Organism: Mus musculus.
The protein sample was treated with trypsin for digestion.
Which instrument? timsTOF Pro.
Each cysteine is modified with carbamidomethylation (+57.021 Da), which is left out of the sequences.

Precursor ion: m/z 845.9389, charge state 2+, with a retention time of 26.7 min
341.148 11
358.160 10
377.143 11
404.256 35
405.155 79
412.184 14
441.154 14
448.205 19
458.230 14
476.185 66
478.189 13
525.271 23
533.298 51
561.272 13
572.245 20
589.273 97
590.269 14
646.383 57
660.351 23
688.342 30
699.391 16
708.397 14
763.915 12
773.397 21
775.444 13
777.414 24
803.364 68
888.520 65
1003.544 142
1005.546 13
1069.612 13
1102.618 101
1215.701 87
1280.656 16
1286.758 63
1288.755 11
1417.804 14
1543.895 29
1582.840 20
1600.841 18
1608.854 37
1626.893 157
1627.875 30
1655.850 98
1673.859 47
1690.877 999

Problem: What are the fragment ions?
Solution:
404.256: y3
533.298: y4
646.383: y5
775.444: y6
888.520: y7
1003.544: y8
1102.618: y9
1215.701: y10
1286.758: y11
708.397: y12^2+
405.155: b3
476.185: b4
589.273: b5
688.342: b6
803.364: b7
699.391: y12-18^2+
763.915: y13-17^2+
341.148: b3-64
525.271: b5-64
572.245: b5-17
660.351: a6
1690.877: precursor

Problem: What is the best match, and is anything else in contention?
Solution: M[Oxidation]QEALVDLELEKEK
Match confidence: 99%

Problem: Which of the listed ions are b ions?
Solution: b3, b4, b5, b6 and b7.